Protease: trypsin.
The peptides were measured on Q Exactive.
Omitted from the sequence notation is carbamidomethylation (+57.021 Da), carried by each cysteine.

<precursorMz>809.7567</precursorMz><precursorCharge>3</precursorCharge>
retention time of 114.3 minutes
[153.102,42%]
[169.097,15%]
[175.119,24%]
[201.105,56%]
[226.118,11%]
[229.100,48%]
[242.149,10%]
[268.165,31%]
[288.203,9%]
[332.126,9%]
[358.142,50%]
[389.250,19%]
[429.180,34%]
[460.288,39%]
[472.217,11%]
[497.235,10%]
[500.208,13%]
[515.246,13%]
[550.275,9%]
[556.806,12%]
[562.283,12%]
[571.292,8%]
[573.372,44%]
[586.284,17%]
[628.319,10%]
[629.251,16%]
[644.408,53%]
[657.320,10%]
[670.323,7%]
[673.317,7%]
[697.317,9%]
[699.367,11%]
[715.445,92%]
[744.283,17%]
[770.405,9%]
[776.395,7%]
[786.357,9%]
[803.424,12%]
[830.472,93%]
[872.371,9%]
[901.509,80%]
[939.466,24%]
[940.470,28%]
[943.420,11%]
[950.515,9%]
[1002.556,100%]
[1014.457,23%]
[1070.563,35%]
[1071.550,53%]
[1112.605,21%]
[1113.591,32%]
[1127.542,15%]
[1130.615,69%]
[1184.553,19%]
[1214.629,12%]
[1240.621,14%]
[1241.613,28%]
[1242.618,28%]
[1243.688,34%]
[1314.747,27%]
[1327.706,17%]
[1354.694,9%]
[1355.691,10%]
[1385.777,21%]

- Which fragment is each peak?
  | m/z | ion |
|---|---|
| 175.12 | y1 +R |
| 288.20 | y2 +L |
| 389.25 | y3 +T |
| 460.29 | y4 +A |
| 573.37 | y5 +L |
| 644.41 | y6 +A |
| 715.45 | y7 +A |
| 830.47 | y8 +D |
| 901.51 | y9 +A |
| 1002.56 | y10 +T |
| 1130.62 | y11 +Q |
| 1243.69 | y12 +I |
| 1314.75 | y13 +A |
| 1385.78 | y14 +A |
| 950.52 | y19²⁺ |
| 268.17 | b3 +GLP |
| 670.32 | b7 |
| 1184.55 | b12 |
| 1112.61 | y11-H2O |
| 1113.59 | y11-NH3 |
| 556.81 | y11-H2O²⁺ |
| 1071.55 | y21-H2O²⁺ |
| 153.10 | b2-H2O |
| 201.11 | int PM-CO |
| 229.10 | int PM |
| 242.15 | int IQ |
| 332.13 | int MEA |
| 358.14 | int PME |
| 429.18 | int PMEA |

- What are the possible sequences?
  GLPMEAAEDKAAIQTADAALATLR (prob. 0.99)